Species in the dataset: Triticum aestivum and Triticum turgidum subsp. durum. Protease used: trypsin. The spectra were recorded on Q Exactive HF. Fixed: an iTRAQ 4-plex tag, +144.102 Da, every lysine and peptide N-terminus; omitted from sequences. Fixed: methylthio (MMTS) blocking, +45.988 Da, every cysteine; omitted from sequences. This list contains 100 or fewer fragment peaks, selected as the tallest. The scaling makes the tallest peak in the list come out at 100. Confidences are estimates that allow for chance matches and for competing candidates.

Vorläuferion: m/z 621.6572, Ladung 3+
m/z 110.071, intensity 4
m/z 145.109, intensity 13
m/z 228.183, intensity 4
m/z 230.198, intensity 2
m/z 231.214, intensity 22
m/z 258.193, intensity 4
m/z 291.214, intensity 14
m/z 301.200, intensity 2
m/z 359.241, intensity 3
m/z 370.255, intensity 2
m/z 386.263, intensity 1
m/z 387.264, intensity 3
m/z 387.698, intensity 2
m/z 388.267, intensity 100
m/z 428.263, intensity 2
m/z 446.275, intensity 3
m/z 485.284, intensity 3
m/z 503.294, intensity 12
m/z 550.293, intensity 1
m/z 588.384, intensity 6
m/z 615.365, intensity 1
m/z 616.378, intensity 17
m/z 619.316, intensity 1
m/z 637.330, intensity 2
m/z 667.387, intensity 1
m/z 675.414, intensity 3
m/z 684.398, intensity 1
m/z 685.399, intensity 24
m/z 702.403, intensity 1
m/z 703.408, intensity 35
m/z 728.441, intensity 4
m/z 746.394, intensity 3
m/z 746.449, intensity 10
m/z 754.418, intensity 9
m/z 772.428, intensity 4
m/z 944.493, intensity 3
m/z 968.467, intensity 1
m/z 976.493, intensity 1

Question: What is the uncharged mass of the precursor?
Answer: 1861.950 Da, from (m/z − 1.00728) × 3.

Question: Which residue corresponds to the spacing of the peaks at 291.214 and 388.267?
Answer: That is a gap of 97.053, so it matches proline (P) (residue mass 97.053).

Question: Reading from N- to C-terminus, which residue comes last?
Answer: The residue is lysine (K).

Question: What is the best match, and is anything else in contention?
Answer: IYESHIGMSSPEPK (confident)

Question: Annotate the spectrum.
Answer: 291.214 -> y1, 388.267 -> y2, 976.493 -> y8, 258.193 -> b1, 550.293 -> b3, 637.330 -> b4, 387.698 -> b5^2, 944.493 -> b7, 370.255 -> y2-18, 619.316 -> b4-18, 230.198 -> a1, 110.071 -> imm(H), 145.109 -> cleaved tag

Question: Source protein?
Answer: 1,4-alpha-glucan branching enzyme (TRITD_2Bv1G146930, A0A9R1RN88, Triticum turgidum), residues 319 to 332; it is shared, with other genes numbering 7.

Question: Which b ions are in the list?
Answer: b1, b3, b4, b5 and b7.

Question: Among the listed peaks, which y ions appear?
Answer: y1, y2 and y8.

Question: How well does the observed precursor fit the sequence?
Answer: With a calculated m/z of 621.6569, the error comes to +0.5 ppm.